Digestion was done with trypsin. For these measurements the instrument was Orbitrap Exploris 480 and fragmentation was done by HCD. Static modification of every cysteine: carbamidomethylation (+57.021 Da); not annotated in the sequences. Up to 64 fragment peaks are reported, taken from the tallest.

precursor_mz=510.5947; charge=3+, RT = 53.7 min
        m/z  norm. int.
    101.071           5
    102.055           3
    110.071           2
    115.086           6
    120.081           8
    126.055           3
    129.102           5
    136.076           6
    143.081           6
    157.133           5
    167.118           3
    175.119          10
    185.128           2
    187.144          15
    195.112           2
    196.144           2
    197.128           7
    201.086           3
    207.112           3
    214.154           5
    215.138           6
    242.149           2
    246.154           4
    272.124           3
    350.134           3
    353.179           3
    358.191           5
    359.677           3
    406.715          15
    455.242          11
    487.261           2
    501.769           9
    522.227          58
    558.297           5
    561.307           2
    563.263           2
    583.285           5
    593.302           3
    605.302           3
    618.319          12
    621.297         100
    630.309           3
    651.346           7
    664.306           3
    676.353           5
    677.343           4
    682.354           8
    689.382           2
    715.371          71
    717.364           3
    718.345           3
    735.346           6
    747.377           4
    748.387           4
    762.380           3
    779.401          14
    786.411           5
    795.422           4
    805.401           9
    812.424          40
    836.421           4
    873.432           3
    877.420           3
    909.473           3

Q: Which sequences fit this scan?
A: RSYDVPPPGGESLR
How sure: confident, 99%

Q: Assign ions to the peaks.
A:
621.297  b(5)
715.371  y(7)
522.227  b(4)
812.424  y(8)
406.715  y(8)++
618.319  y(6)
455.242  y(9)++
175.119  y(1)
197.128  int(VP)
136.076  imm. Y
358.191  y(7)++
909.473  y(9)
359.677  b(6)++
718.345  b(6)
593.302  a(5)
102.055  imm. E
167.118  int(PP-CO)
195.112  int(PP)

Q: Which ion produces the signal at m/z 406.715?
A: You are looking at y(8)++ at m/z 406.715, which corresponds to the last 8 residues (PPGGESLR), charge 2+.